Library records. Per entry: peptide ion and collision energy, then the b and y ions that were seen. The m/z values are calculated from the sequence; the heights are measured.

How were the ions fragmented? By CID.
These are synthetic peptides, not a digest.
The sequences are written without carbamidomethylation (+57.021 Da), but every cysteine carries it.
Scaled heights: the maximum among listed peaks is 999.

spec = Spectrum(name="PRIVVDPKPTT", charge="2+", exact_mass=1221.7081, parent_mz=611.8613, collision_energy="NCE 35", ms2=[
    (221.1132,4,"y(2)"),
    (254.1611,4,"b(2)"),
    (283.1947,2,"b(5)++"),
    (318.1660,138,"y(3)"),
    (340.7081,1,"b(6)++"),
    (367.2452,2,"b(3)"),
    (379.2082,1,"y(7)++"),
    (389.2345,1,"b(7)++"),
    (446.2609,4,"y(4)"),
    (453.2820,4,"b(8)++"),
    (466.3136,5,"b(4)"),
    (485.2844,1,"y(9)++"),
    (501.8084,13,"b(9)++"),
    (543.3137,666,"y(5)"),
    (552.3322,32,"b(10)++"),
    (563.3350,2,"y(10)++"),
    (565.3820,22,"b(5)"),
    (658.3406,3,"y(6)"),
    (680.4090,999,"b(6)"),
    (757.4091,1,"y(7)"),
    (777.4617,3,"b(7)"),
    (856.4775,1,"y(8)"),
    (905.5567,121,"b(8)"),
    (969.5615,3,"y(9)"),
    (1103.6571,1,"b(10)"),
    (1125.6626,1,"y(10)")
])

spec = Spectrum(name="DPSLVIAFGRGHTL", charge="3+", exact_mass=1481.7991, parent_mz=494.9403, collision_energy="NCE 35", ms2=[
    (213.0870,187,"b(2)"),
    (214.1186,14,"y(4)++"),
    (233.1496,26,"y(2)"),
    (292.1692,1,"y(5)++"),
    (300.1190,112,"b(3)"),
    (320.6799,19,"y(6)++"),
    (370.2085,6,"y(3)"),
    (394.2141,118,"y(7)++"),
    (413.2031,117,"b(4)"),
    (427.2299,10,"y(4)"),
    (429.7327,260,"y(8)++"),
    (486.2747,373,"y(9)++"),
    (512.2715,95,"b(5)"),
    (528.7955,6,"b(10)++"),
    (535.8089,796,"y(10)++"),
    (557.3062,1,"b(11)++"),
    (583.3311,61,"y(5)"),
    (592.3510,234,"y(11)++"),
    (625.3555,47,"b(6)"),
    (625.8356,47,"b(12)++"),
    (635.8669,999,"y(12)++"),
    (640.3525,55,"y(6)"),
    (676.3595,174,"b(13)++"),
    (684.3933,64,"y(13)++"),
    (696.3926,31,"b(7)"),
    (787.4210,27,"y(7)"),
    (843.4611,4,"b(8)"),
    (858.4581,49,"y(8)"),
    (971.5421,11,"y(9)"),
    (1056.5836,1,"b(10)")
])

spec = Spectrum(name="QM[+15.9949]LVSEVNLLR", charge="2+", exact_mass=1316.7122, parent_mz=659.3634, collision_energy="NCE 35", ms2=[
    (276.1013,31,"b(2)"),
    (288.2030,75,"y(2)"),
    (307.7029,2,"y(5)++"),
    (372.2242,377,"y(6)++"),
    (389.1853,22,"b(3)"),
    (401.2871,52,"y(3)"),
    (415.7402,1,"y(7)++"),
    (465.2744,7,"y(8)++"),
    (488.2537,61,"b(4)"),
    (515.3300,223,"y(4)"),
    (521.8164,36,"y(9)++"),
    (575.2858,9,"b(5)"),
    (595.3341,6,"y(10)++"),
    (614.3984,206,"y(5)"),
    (704.3284,10,"b(6)"),
    (743.4410,149,"y(6)"),
    (803.3968,19,"b(7)"),
    (830.4730,999,"y(7)"),
    (917.4397,4,"b(8)"),
    (929.5414,177,"y(8)"),
    (1030.5238,9,"b(9)"),
    (1042.6255,128,"y(9)"),
    (1143.6078,21,"b(10)"),
    (1189.6609,1,"y(10)")
])